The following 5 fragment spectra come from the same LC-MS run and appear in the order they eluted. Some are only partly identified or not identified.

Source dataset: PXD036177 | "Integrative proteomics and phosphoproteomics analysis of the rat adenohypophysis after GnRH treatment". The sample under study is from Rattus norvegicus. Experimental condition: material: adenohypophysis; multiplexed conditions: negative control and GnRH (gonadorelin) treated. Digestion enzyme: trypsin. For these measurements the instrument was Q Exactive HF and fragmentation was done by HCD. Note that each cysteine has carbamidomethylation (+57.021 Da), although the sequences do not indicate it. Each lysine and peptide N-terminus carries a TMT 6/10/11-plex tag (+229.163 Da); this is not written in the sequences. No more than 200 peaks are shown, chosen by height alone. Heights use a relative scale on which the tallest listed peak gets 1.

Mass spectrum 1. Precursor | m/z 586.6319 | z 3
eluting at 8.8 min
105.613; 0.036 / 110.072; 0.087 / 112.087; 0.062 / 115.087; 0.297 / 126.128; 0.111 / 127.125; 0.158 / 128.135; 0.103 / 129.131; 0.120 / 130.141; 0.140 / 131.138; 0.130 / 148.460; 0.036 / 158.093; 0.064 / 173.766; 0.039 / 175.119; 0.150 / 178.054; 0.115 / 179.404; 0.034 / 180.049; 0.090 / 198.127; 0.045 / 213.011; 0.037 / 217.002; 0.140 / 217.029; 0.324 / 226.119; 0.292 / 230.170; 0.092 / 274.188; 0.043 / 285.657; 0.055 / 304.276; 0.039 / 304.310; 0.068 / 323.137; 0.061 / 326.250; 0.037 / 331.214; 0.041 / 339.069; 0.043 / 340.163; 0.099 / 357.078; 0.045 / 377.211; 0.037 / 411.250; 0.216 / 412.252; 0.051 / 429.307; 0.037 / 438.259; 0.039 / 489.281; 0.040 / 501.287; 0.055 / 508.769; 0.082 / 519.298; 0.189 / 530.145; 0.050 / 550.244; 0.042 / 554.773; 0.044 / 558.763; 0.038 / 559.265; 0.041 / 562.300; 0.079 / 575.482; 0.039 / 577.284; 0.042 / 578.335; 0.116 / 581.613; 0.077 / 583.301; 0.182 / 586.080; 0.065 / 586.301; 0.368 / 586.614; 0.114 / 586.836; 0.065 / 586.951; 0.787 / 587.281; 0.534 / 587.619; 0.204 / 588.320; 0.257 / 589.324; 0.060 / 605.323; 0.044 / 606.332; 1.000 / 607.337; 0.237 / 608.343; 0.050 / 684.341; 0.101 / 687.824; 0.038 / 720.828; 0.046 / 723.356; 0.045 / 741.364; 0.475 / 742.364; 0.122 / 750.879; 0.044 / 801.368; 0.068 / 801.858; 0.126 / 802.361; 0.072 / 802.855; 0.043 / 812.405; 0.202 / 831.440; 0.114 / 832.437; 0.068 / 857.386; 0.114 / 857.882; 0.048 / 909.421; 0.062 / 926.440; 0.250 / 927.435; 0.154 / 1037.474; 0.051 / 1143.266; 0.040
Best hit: TSTSPQNAGTGDHVR picked at isotope +1 (0.99)
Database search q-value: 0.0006; Precursor neutral mass: 1756.874 Da (M+1 peak)
Ion assignments:
y1: 175.119
y2: 274.188
y3: 411.250
y5: 583.301
y6: 684.341
y7: 741.364
y8: 812.405
y9: 926.440
b1: 331.214
b3: 519.298
b4: 606.332
b6: 831.440
y1-NH3: 158.093
y7-H2O: 723.356
y9-NH3: 909.421
y10-NH3: 1037.474
b3-H2O: 501.287
b4-H2O: 588.320
a4: 578.335
parent+++: 586.301
internal-PQ: 226.119
internal-PQN: 340.163
imm(H): 110.072
imm(R-NH3): 112.087
tag ion: 230.170
reporter ion: 126.128
reporter ion: 127.125
reporter ion: 128.135
reporter ion: 129.131
reporter ion: 130.141
reporter ion: 131.138
y3 13C: 412.252
b4-H2O 13C: 589.324
b4 13C: 607.337
b4 13C2: 608.343
y7 13C: 742.364
b6 13C: 832.437
y9 13C: 927.435

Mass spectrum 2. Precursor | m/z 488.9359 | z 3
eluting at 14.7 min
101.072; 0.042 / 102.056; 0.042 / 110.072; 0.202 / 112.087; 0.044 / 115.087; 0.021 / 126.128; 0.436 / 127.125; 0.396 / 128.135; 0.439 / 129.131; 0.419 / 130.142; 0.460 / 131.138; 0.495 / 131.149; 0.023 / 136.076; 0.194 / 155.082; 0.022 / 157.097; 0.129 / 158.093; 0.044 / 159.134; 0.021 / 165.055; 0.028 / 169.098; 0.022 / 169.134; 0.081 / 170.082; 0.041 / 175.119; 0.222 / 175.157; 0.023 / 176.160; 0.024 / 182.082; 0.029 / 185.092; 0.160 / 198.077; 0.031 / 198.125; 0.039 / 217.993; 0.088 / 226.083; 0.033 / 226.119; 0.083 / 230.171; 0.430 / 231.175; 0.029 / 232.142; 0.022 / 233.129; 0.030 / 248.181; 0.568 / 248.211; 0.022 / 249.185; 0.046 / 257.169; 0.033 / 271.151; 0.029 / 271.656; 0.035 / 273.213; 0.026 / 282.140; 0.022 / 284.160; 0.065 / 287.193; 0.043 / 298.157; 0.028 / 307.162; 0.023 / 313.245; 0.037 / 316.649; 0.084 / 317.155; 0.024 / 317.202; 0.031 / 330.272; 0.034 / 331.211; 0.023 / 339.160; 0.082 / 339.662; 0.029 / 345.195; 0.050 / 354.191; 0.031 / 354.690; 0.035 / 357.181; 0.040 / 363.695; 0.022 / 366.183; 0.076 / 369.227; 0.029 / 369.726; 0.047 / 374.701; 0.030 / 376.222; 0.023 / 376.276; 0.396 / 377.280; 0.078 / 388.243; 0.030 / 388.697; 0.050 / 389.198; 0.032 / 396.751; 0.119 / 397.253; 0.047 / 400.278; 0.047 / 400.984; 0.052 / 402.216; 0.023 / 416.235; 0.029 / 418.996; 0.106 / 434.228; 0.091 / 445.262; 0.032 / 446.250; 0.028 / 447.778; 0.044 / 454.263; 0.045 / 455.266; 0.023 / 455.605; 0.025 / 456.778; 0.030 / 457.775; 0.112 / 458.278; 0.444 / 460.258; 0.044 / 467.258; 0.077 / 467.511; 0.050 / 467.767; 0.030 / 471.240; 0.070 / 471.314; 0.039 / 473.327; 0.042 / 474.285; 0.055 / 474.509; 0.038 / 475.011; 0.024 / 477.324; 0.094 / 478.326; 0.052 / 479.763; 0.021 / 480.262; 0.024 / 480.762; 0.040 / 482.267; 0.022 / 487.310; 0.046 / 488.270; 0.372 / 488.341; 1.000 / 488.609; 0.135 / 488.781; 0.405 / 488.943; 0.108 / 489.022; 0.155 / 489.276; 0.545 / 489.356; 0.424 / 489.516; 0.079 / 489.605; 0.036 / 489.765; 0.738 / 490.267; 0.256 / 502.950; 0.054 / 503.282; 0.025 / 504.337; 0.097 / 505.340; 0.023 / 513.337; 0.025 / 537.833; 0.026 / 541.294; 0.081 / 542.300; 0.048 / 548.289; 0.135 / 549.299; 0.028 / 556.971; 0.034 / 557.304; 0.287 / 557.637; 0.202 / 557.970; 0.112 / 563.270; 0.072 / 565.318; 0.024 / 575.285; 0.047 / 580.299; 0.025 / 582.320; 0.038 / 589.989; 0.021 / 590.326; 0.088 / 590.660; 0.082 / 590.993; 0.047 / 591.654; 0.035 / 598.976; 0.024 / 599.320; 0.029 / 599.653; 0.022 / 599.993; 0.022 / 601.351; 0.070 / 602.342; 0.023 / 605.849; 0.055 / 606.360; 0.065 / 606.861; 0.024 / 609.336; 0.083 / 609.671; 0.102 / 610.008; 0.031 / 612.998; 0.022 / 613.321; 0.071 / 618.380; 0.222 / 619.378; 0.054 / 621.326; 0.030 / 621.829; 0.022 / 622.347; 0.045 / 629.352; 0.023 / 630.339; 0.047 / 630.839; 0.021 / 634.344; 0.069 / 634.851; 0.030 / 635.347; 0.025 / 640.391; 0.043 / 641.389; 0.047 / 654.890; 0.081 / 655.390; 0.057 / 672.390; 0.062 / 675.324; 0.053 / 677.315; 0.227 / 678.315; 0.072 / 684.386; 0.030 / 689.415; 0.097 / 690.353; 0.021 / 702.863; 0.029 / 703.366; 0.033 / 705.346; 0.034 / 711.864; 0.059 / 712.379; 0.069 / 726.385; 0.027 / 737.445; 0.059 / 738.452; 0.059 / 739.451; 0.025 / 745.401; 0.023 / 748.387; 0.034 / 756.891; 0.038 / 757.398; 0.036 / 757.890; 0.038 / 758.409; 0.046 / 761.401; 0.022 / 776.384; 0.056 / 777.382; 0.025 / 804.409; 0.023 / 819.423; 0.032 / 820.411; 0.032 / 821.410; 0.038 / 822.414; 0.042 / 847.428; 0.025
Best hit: GM(ox)ENVANQK (0.99)
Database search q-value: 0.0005; Precursor neutral mass: 1463.786 Da; Peptide ends: one end was not made by the enzyme
Ion assignments:
y1: 376.276
y2: 504.337
y3: 618.380
y4: 689.415
b1: 287.193
b2: 434.228
b3: 563.270
b4: 677.315
b5: 776.384
b6: 847.428
y2-NH3: 487.310
y3-NH3: 601.351
y4-NH3: 672.390
b4-CH4SO: 613.321
a5: 748.387
a6: 819.423
imm(Q): 101.072
imm(E): 102.056
tag ion: 230.171
reporter ion: 126.128
reporter ion: 127.125
reporter ion: 128.135
reporter ion: 129.131
reporter ion: 130.142
reporter ion: 131.138
reporter ion: 131.149
tag ion 13C: 231.175
y1 13C: 377.280
y2 13C: 505.340
y3 13C: 619.378
b4 13C: 678.315
b5 13C: 777.382

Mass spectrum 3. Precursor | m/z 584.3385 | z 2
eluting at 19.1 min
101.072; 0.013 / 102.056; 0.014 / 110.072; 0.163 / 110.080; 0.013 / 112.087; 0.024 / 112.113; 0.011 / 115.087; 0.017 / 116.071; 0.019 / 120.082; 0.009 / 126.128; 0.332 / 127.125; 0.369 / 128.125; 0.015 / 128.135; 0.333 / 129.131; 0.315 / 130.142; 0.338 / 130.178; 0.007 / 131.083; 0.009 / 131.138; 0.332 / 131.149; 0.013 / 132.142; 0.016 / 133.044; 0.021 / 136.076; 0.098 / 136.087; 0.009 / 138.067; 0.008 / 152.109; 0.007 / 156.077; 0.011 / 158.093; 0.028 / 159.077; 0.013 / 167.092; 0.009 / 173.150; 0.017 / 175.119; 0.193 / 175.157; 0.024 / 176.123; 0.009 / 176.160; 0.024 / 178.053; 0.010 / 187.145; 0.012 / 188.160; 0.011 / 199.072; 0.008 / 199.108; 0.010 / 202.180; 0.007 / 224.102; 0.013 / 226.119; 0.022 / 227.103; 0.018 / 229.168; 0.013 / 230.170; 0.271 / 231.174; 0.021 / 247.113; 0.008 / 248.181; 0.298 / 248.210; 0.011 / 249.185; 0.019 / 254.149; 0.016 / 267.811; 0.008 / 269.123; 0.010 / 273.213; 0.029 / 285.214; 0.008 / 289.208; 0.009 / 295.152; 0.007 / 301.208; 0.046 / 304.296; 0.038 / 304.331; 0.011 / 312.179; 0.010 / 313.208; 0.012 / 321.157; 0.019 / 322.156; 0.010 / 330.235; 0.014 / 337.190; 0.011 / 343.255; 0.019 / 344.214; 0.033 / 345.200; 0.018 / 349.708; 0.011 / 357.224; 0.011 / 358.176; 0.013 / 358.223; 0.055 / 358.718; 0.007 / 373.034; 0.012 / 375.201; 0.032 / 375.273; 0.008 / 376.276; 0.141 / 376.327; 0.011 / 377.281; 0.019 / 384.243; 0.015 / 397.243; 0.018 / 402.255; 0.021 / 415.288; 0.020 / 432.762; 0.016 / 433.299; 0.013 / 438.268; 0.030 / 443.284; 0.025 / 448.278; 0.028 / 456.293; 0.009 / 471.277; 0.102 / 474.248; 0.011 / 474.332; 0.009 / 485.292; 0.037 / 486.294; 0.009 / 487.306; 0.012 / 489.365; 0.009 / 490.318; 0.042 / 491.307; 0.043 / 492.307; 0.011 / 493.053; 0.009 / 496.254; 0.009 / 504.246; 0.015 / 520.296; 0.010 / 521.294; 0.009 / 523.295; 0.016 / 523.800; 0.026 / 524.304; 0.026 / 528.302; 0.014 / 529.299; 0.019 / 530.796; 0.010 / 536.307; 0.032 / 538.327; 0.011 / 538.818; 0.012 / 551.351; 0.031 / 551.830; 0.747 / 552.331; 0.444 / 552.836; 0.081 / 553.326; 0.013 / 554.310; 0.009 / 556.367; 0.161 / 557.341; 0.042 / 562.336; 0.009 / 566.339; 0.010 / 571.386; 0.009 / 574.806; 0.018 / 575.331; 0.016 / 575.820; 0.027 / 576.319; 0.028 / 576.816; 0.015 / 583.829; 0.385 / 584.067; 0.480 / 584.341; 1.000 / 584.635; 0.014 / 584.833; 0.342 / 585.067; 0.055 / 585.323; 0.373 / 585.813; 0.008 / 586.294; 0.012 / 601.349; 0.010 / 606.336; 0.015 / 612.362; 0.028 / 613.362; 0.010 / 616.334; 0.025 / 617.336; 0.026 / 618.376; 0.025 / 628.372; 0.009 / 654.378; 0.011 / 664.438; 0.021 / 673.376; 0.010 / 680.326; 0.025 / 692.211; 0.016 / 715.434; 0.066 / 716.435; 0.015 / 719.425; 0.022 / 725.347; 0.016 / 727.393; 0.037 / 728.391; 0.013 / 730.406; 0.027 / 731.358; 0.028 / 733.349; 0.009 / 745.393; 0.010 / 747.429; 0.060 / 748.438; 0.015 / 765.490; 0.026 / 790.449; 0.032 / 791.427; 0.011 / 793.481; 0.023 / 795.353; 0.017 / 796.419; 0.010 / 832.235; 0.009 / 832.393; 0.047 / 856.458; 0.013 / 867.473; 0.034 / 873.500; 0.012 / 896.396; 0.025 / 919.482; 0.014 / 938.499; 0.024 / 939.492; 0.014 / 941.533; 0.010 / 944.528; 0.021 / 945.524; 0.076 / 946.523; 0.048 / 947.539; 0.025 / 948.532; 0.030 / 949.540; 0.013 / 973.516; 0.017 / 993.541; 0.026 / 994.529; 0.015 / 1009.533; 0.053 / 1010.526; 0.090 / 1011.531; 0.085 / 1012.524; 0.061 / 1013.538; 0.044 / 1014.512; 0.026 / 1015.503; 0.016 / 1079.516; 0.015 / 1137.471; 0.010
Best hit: AHLLEAER (0.99)
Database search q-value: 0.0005; Precursor neutral mass: 1166.662 Da; Peptide ends: one end was not made by the enzyme
Ion assignments:
y1: 175.119
y3: 375.201
y4: 504.246
y5: 617.336
y6: 730.406
y7: 867.473
b1: 301.208
b2: 438.268
b3: 551.351
b4: 664.438
b5: 793.481
b5++: 397.243
b6++: 432.762
y1-NH3: 158.093
y3-NH3: 358.176
a1: 273.213
a5: 765.490
parent-H2O++: 575.331
parent-NH3++: 575.820
parent++: 584.341
imm(E): 102.056
imm(H): 110.072
imm(R-NH3): 112.087
tag ion: 230.170
reporter ion: 126.128
reporter ion: 127.125
reporter ion: 128.125
reporter ion: 128.135
reporter ion: 129.131
reporter ion: 130.142
reporter ion: 131.138
reporter ion: 131.149
reporter ion 13C: 132.142
y1 13C: 176.123
tag ion 13C: 231.174
parent-NH3++ 13C: 576.319
parent-NH3++ 13C2: 576.816

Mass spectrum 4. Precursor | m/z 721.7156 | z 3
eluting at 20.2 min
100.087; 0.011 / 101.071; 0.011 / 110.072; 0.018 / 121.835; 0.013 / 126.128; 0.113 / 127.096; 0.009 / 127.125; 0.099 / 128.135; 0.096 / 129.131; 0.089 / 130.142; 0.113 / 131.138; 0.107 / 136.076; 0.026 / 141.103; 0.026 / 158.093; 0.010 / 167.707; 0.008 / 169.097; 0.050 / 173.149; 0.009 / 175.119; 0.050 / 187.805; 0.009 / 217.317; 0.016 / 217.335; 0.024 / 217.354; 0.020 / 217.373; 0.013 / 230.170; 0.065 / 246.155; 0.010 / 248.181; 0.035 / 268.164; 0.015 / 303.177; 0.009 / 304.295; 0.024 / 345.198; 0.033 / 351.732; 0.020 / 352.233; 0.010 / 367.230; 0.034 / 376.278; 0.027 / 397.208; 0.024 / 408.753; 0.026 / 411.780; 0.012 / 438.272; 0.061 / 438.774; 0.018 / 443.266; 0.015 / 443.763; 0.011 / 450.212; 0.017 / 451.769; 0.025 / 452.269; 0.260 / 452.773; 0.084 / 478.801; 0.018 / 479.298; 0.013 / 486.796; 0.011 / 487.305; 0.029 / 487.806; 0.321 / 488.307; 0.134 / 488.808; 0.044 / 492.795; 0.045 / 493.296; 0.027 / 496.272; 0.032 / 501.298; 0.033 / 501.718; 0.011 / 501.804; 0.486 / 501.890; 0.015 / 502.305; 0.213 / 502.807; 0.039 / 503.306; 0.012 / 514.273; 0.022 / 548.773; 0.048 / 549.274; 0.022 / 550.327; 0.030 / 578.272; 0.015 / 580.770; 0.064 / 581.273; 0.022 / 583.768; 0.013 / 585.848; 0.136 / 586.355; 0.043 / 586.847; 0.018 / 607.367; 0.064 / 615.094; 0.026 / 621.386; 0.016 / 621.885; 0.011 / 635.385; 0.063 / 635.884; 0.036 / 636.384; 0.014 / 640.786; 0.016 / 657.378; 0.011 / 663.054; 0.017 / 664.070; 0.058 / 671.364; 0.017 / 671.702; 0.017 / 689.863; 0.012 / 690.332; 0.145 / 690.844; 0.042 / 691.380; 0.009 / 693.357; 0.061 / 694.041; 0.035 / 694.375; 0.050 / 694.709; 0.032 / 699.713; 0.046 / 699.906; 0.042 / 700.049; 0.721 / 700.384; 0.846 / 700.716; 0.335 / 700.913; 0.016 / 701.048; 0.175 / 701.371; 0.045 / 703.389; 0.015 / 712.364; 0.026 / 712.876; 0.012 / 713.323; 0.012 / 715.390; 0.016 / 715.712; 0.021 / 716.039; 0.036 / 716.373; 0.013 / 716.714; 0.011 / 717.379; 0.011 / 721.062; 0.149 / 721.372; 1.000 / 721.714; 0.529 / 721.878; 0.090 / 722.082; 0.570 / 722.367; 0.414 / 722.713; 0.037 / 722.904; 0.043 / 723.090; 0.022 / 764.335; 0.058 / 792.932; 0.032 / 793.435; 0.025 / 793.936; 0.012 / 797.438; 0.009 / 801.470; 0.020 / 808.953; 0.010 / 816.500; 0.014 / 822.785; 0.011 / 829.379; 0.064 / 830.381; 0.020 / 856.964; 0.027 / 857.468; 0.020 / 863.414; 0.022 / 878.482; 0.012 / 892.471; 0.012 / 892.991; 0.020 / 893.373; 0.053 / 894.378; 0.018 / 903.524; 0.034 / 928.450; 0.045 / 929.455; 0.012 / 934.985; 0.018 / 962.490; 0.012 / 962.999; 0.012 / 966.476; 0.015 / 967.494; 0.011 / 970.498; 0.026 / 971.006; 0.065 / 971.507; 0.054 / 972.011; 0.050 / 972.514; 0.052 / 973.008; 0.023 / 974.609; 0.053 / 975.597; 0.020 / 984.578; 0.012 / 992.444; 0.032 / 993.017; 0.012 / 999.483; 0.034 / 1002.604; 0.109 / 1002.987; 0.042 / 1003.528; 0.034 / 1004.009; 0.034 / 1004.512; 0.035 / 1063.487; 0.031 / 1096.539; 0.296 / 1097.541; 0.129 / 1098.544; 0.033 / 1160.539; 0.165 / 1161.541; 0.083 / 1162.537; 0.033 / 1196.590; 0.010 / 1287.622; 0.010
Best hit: DKNSVPAVEGEQAGM(ox)R picked at isotope +1 (0.99)
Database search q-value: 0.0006; Precursor neutral mass: 2162.125 Da (M+1 peak)
Ion assignments:
y1: 175.119
y4: 450.212
y5: 578.272
y7: 764.335
y8: 893.373
y9: 992.444
y10: 1063.487
y11: 1160.539
y11++: 580.770
b1: 345.198
b2++: 351.732
b3: 816.500
b3++: 408.753
b4: 903.524
b4++: 452.269
b5: 1002.604
b5++: 501.804
b6++: 550.327
b7++: 585.848
b8++: 635.385
b9++: 699.906
b11++: 792.932
b12++: 856.964
y1-NH3: 158.093
y5-CH4SO: 514.273
y8-CH4SO: 829.379
y9-CH4SO: 928.450
y10-CH4SO: 999.483
y11-CH4SO: 1096.539
y11-CH4SO++: 548.773
b4-H2O++: 443.266
b5-H2O: 984.578
b5-H2O++: 492.795
a5: 974.609
parent-CH4SO+++: 700.049
parent-NH3+++: 715.712
internal-VPA: 268.164
internal-PAVE: 397.208
imm(Q): 101.071
tag ion: 230.170
reporter ion: 126.128
reporter ion: 127.125
reporter ion: 128.135
reporter ion: 129.131
reporter ion: 130.142
reporter ion: 131.138
b2++ 13C: 352.233
b4-H2O++ 13C: 443.763
b4++ 13C: 452.773
b5-H2O++ 13C: 493.296
b5++ 13C: 502.305
b5++ 13C2: 502.807
b5++ 13C3: 503.306
y11-CH4SO++ 13C: 549.274
y11++ 13C: 581.273
b7++ 13C: 586.355
b8++ 13C: 635.884
b8++ 13C2: 636.384
parent-CH4SO+++ 13C: 700.384
parent-CH4SO+++ 13C2: 700.716
parent-CH4SO+++ 13C3: 701.048
b11++ 13C: 793.435
b11++ 13C2: 793.936
y8-CH4SO 13C: 830.381
b12++ 13C: 857.468
y8 13C: 894.378
y9-CH4SO 13C: 929.455
y11-CH4SO 13C: 1097.541
y11-CH4SO 13C2: 1098.544
y11 13C: 1161.541
y11 13C2: 1162.537

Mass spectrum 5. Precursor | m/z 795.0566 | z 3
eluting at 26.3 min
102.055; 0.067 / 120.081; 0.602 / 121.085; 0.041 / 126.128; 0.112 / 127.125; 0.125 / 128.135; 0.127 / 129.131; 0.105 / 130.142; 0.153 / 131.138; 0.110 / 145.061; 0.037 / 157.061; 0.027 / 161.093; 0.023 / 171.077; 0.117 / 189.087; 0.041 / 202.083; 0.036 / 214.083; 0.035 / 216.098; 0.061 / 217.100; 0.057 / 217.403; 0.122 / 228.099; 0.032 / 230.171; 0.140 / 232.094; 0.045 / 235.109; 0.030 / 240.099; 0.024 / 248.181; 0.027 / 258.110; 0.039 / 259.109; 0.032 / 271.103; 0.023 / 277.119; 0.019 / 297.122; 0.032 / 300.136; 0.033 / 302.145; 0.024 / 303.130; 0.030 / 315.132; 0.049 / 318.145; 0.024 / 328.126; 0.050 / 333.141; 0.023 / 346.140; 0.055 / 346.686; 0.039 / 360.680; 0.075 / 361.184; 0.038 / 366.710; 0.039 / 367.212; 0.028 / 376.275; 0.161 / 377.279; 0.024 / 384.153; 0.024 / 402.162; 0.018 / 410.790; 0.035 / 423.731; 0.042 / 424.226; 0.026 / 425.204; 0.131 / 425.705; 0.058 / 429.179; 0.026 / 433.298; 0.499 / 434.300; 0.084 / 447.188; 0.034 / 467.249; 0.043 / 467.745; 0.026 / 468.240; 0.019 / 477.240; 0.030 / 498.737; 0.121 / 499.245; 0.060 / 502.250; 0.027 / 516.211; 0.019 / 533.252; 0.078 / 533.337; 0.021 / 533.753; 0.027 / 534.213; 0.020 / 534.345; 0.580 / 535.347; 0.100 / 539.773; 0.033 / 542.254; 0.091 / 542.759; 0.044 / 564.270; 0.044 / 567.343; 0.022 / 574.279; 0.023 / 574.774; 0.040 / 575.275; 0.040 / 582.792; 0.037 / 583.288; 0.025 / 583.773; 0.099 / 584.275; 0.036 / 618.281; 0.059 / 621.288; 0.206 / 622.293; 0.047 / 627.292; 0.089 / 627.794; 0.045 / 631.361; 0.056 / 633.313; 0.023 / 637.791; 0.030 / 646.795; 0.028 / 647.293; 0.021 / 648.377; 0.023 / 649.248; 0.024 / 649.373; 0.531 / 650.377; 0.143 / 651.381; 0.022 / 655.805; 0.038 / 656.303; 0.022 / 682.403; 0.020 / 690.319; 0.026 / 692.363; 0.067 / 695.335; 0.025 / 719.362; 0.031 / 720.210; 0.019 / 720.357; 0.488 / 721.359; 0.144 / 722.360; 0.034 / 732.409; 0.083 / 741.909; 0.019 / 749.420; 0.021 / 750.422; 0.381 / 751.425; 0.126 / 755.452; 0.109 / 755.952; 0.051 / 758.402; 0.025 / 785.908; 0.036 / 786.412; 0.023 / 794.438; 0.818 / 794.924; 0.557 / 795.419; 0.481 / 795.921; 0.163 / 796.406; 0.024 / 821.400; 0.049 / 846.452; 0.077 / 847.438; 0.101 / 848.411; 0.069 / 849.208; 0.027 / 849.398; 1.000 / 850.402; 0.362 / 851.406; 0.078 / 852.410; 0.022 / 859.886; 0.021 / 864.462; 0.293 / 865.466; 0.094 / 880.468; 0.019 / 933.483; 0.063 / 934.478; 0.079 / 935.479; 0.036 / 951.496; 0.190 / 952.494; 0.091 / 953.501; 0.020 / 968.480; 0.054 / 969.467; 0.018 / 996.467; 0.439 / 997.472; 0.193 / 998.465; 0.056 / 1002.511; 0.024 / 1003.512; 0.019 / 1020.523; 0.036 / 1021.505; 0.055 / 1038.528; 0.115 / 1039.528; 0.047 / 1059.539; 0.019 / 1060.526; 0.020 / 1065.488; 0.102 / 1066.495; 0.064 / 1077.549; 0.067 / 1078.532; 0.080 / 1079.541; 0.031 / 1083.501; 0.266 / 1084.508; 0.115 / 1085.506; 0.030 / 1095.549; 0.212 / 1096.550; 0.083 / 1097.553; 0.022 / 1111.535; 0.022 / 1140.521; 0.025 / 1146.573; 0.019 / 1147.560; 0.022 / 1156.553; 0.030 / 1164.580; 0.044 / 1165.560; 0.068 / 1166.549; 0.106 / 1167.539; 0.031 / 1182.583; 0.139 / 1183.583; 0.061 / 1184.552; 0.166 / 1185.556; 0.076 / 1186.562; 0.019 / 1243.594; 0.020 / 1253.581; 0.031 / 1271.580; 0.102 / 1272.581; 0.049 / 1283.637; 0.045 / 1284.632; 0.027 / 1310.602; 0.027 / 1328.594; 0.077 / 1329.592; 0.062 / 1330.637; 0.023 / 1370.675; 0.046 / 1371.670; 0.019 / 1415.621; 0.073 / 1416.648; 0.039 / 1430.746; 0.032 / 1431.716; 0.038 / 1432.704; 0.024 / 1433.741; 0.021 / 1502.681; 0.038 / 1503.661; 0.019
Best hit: no confident match
Precursor neutral mass: 2382.148 Da